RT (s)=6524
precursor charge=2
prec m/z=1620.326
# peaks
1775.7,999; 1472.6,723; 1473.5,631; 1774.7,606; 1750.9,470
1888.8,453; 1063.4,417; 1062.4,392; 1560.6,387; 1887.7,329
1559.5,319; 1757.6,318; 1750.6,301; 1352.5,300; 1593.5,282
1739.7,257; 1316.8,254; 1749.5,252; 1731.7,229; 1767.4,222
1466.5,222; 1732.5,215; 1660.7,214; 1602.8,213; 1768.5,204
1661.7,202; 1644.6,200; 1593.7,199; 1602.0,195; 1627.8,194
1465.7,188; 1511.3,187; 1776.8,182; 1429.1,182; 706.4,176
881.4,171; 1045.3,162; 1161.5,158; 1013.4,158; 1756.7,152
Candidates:
1. TTDSNQLLASGTYINTSPTLVEINMTSLVR [tentative]
2. TTDSNQLLASGTYLNTSPTLVEINMTSLVR [doubtful]
These differ only by I and L, which have the same mass.
Explained peaks, assuming the first:
y6 706.4
b10-H2O 1013.4
y9-NH3 1045.3
y9 1062.4
y10 1161.5
b13 1352.5
b14 1465.7
y13 1472.6
y13 iso1 1473.5
y14 1559.5
y15 1660.7
y15 iso1 1661.7
a17 1739.7
b17-H2O 1749.5
b17-NH3 1750.6
y16-H2O 1756.7
b17 1767.4
b17 iso1 1768.5
y16 1774.7
y17 1887.7
y17 iso1 1888.8

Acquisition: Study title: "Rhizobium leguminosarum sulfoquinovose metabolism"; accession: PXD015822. Biological source: Rhizobium cf. leguminosarum. Conditions of this sample: material: whole cell lysate; treatment: sulfoquinovose. Digestion was done with trypsin. Instrument and fragmentation method: LTQ Orbitrap Elite, CID. MS2 resolution: low (0.5 m/z tolerance).